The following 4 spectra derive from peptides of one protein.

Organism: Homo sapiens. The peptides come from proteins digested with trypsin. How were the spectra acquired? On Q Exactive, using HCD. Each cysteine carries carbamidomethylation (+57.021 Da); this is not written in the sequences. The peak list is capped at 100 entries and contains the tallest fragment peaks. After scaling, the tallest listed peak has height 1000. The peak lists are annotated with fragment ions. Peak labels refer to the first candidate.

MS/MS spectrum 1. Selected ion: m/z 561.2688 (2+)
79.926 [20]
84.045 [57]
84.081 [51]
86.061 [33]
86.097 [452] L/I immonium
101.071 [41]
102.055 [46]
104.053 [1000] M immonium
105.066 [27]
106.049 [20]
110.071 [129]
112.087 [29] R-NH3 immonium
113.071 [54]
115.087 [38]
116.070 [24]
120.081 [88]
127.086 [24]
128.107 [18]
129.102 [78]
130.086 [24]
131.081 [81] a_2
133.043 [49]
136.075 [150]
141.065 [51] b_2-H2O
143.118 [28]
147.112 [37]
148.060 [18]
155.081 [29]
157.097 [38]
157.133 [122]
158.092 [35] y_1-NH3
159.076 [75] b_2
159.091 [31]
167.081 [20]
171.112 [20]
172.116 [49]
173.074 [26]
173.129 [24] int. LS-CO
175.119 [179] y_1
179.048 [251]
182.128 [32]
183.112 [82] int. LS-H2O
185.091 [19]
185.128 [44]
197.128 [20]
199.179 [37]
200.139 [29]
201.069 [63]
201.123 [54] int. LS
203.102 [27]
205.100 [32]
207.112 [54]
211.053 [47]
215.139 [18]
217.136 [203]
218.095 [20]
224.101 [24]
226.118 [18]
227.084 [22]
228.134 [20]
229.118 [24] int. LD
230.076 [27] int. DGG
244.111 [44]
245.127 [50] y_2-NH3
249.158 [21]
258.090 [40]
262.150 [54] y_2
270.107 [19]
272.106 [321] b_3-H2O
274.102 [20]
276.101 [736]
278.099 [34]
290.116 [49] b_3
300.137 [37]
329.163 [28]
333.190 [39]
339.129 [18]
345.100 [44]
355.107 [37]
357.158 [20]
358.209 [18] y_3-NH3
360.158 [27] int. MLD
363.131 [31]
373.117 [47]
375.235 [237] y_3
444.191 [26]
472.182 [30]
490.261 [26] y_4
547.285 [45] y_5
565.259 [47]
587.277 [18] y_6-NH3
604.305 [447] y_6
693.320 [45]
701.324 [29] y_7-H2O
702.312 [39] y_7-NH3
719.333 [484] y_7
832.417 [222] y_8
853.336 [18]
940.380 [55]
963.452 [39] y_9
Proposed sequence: GTMLDGGDLSR
ID confidence: confident, 99%

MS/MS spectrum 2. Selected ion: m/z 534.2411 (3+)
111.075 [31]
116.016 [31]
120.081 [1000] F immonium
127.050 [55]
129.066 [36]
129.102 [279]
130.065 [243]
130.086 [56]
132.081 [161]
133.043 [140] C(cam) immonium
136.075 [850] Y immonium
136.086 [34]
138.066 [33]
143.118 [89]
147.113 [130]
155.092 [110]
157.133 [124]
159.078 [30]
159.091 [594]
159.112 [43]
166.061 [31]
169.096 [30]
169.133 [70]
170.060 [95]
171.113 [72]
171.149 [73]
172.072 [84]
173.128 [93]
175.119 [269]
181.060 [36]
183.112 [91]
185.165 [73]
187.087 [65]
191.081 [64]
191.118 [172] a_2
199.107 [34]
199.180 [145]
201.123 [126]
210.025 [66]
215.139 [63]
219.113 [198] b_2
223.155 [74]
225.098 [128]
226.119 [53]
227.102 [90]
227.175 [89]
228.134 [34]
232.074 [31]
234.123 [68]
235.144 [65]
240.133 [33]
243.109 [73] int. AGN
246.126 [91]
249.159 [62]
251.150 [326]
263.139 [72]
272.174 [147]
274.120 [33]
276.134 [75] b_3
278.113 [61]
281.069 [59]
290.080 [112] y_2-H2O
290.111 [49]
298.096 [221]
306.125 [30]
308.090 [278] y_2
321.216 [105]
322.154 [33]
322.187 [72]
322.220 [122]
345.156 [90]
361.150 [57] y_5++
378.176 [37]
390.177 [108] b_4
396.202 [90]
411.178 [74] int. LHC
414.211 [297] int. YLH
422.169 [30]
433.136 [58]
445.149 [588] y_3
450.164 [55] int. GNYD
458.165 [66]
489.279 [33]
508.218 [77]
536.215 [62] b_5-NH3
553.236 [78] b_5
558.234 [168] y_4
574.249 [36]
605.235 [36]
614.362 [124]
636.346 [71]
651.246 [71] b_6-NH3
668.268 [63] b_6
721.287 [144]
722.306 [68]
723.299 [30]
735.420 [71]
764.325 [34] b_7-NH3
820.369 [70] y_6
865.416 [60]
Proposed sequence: FAGNYDLVYLHCE
ID confidence: confident, 99%

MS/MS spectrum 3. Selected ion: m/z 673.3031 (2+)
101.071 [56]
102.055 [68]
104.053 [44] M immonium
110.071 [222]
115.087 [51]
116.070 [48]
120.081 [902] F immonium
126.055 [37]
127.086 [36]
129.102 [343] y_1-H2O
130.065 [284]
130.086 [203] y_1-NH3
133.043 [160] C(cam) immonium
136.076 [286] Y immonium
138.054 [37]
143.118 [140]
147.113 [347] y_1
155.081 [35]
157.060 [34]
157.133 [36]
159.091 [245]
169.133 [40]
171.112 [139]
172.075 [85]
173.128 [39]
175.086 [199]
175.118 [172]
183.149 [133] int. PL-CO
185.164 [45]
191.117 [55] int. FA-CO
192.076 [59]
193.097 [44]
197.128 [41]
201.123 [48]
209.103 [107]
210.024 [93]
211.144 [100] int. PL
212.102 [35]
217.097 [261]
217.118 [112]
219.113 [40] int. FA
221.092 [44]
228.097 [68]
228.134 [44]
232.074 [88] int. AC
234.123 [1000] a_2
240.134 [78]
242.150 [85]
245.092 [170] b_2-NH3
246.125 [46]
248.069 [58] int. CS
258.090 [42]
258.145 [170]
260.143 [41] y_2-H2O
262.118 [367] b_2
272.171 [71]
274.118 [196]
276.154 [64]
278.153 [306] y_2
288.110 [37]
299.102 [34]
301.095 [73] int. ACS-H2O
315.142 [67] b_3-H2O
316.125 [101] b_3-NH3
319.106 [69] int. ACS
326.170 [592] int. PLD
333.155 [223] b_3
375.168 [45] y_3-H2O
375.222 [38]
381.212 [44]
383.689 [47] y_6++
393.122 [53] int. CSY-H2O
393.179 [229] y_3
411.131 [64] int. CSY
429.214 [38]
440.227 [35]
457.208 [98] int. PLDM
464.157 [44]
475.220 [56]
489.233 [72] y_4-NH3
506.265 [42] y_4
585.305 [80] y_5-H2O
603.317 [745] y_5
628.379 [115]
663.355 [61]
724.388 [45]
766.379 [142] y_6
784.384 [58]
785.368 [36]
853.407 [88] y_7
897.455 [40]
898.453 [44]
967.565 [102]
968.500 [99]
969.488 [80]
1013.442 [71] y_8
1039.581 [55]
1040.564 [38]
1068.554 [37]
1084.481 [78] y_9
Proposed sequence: NFACSYPLDMK
ID confidence: confident, 99%

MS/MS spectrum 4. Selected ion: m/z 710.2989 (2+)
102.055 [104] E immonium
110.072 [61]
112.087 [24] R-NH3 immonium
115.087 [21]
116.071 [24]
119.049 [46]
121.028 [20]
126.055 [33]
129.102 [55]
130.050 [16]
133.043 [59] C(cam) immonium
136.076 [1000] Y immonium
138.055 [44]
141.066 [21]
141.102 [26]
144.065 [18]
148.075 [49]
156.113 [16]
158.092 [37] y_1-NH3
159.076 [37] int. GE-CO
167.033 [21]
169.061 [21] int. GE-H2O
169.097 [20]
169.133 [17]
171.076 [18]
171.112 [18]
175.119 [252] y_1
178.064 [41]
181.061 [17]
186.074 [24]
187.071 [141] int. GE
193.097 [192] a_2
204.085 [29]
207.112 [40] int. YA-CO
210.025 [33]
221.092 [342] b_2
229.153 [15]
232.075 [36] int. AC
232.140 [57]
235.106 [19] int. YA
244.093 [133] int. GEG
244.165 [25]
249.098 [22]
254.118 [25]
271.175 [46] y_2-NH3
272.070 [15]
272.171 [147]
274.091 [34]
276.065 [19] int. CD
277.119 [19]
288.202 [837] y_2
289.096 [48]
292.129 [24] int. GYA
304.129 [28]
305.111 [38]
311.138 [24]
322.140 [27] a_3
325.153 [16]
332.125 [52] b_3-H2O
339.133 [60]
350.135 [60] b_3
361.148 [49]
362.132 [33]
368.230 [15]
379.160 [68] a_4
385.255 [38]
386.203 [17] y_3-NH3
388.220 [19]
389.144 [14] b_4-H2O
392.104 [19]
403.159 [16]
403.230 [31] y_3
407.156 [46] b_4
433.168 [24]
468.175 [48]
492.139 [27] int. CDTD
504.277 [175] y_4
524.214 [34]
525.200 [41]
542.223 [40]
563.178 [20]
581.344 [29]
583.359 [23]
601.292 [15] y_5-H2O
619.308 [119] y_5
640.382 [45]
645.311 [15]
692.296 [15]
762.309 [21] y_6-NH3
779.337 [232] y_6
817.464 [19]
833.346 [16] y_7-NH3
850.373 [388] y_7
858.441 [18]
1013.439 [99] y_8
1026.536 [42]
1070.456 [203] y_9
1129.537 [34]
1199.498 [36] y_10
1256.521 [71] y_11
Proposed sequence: YGEGYACDTDLR
ID confidence: confident, 99%

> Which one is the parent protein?
Uromodulin (UMOD, P07911).

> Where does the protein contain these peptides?
YGEGYACDTDLR (189-200), NFACSYPLDMK (422-432), GTMLDGGDLSR (488-498), FAGNYDLVYLHCE (555-567).

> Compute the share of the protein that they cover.
7% (47 of 640 residues).